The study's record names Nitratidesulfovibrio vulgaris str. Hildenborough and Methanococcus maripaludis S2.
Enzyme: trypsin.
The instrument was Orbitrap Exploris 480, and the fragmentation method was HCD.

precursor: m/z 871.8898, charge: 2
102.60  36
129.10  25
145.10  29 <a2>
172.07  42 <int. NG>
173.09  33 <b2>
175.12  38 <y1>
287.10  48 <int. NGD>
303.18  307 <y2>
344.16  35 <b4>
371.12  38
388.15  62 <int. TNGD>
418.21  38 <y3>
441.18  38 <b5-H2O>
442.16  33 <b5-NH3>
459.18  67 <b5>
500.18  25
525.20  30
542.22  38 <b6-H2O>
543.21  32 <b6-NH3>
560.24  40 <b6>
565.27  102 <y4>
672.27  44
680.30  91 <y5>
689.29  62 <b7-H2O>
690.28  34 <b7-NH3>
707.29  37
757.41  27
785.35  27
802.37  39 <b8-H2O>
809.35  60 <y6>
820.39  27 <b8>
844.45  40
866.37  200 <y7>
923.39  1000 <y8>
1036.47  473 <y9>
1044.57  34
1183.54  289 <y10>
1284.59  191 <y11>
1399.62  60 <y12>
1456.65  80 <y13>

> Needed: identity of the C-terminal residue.
Arginine (R).

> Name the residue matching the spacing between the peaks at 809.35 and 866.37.
The interval measures 57.02 and matches glycine (G), residue mass 57.02.

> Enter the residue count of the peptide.
Peptide length = 16 residues.

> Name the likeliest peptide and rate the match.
{"ATNGDTFLGGEDFDQR": "99%"}